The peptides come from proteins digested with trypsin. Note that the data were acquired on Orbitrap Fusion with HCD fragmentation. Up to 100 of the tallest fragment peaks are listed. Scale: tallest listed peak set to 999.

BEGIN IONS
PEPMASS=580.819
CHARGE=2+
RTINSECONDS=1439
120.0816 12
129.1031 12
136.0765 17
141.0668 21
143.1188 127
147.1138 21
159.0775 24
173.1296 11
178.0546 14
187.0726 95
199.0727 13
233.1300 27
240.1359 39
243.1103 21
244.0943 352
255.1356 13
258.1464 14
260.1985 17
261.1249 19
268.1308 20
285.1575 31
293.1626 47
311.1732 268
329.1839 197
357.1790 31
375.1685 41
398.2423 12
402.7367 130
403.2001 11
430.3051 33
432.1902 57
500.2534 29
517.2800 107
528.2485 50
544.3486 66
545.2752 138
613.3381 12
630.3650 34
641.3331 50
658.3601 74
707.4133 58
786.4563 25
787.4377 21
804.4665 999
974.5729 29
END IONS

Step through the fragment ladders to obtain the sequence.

Taking the precursor at m/z 580.819 with its charge of 2+, we get a neutral mass of 1159.623 Da.

y series, reading in from the C-terminus, initial value water plus a proton (19.018):
y1 147.1138: +128.0960 = K
y2 260.1985: +113.0847 = L/I
y4 430.3051: +170.1066 = a gap (could be A + V, or G + L/I, in either order)
y5 544.3486: +114.0435 = N
y6 707.4133: +163.0647 = Y
y7 804.4665: +97.0532 = P
y9 974.5729: +170.1064 = a gap (could be A + V, or G + L/I, in either order)
Going from the last y ion to the whole peptide (MH+): 186.06 = a gap (could be A + D, or E + G, in either order)

b series, read from the N-terminus, starting from a proton (1.007):
b(n) 187.0726: +186.0653 = a gap (could be W, or A + D, or E + G, in either order)
b(n) 244.0943: +57.0217 = G
b(n) 357.1790: +113.0847 = L/I

These steps get as far as <186.0653>GLPYN<170.1066>LK, leaving the gaps open. Read L as L or I.

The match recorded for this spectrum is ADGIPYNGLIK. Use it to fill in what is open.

186.0653 = AD (calculated 186.064)
170.1066 = GL (calculated 170.106)
Peptide mass: 1159.624 Da (calculated).

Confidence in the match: very high
Identified fragments:
129.1031  y1-H2O
136.0765  immonium Y
147.1138  y1
159.0775  a2
187.0726  b2
233.1300  PY-CO internal
244.0943  b3
260.1985  y2
261.1249  PY internal
285.1575  NGL internal
329.1839  a4
357.1790  b4
375.1685  PYN internal
398.2423  NGLI internal
402.7367  y7^2+
430.3051  y4
432.1902  PYNG internal
544.3486  y5
545.2752  PYNGL internal
658.3601  PYNGLI internal
707.4133  y6
787.4377  y7-NH3
804.4665  y7
974.5729  y9